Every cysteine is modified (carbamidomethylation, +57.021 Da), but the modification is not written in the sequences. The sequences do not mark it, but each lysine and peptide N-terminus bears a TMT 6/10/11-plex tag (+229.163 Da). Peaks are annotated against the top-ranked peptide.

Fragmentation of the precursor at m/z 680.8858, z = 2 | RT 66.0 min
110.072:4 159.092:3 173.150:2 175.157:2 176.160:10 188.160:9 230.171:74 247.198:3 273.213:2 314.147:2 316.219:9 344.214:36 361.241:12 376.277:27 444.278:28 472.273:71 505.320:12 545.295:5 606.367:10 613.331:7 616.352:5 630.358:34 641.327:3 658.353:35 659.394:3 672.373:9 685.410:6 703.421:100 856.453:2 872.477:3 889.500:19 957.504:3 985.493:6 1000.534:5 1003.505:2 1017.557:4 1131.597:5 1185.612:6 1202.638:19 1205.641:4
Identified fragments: 376.277 y(1) | 505.320 y(2) | 606.367 y(3) | 703.421 y(4) | 889.500 y(5) | 1017.557 y(6) | 344.214 b(1) | 472.273 b(2) | 658.353 b(3) | 856.453 b(5) | 985.493 b(6) | 685.410 y(4)-H2O | 872.477 y(5)-NH3 | 1000.534 y(6)-NH3 | 641.327 b(3)-NH3 | 316.219 a(1) | 444.278 a(2) | 630.358 a(3) | 957.504 a(6) | 672.373 precursor-NH3++ | 159.092 immonium W | 230.171 tag ion
Potential peptides:
1. NQWPTEK, 0.99
Mods: only the fixed ones
Molecular formula: C56[13C]8H99N13[15N]2O17
Theoretical neutral mass: 1359.7552 Da
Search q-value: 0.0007
Organism: Saccharomyces cerevisiae
Precursor neutral mass: 1359.757 Da
Specificity: one end was not made by the enzyme
Residues the ladder does not order: none

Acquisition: The analysed material came from Saccharomyces cerevisiae. Nuclei isolated with a kit, bead-beaten in urea buffer, reduced, alkylated, methanol/chloroform precipitated, trypsin digested, C18 desalted, TMT labelled and pooled; nano C18 LC, 2 h gradient, Q Exactive HF-X, HCD MS2. The sample: strain: BY4743 (diploid); material: isolated nuclei. Digestion enzyme: trypsin.